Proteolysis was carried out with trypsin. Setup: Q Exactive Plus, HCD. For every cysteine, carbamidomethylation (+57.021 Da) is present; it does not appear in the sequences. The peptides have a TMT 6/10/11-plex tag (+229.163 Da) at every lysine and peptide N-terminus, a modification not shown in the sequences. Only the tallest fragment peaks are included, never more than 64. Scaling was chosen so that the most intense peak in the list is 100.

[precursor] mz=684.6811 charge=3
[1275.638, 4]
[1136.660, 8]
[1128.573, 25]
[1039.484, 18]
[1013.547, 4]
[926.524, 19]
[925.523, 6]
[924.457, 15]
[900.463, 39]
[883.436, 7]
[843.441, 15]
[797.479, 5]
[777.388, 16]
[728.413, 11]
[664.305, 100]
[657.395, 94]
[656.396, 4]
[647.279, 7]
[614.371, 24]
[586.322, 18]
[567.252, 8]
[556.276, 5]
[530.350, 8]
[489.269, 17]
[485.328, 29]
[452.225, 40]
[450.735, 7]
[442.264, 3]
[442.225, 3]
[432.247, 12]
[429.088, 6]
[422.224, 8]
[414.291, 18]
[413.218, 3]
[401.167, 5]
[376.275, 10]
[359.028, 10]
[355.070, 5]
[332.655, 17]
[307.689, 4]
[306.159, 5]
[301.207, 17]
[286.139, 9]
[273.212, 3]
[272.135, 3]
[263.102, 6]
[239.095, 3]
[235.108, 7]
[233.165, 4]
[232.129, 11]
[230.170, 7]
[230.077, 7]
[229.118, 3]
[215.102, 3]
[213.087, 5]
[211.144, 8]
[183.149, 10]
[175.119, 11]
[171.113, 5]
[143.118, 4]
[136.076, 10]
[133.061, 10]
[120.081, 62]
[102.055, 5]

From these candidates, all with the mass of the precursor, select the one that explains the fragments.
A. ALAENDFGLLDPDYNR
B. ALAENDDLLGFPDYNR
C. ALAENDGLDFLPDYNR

C, which is ALAENDGLDFLPDYNR. Ion types: b and y; matched: 11 for A, 11 for B and 18 for C.

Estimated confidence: very strong, 99%
Peak assignments:
y1+ +R	175.119
y3+ +YN	452.225
y4+ +D	567.252
y5+ +P	664.305
y5++	332.655
y6+ +L	777.388
y7+ +F	924.457
y8+ +D	1039.484
b1+ +A	301.207
b2+ +L	414.291
b3+ +A	485.328
b4+ +E	614.371
b5+ +N	728.413
b6+ +D	843.441
b7+ +G	900.463
b8+ +L	1013.547
b9+ +D	1128.573
b10+ +F	1275.638
y2-NH3+	272.135
y5-NH3+	647.279
b7-NH3+	883.436
a1+	273.212
internal-GL-CO	143.118
internal-GL	171.113
internal-LP-CO	183.149
internal-LP	211.144
internal-PD	213.087
internal-LD	229.118
internal-ND	230.077
internal-DF-CO	235.108
internal-DF	263.102
internal-DGL	286.139
internal-DGLD	401.167
internal-LDFL	489.269
imm. E	102.055
imm. F	120.081
imm. Y	136.076
cleaved tag	230.170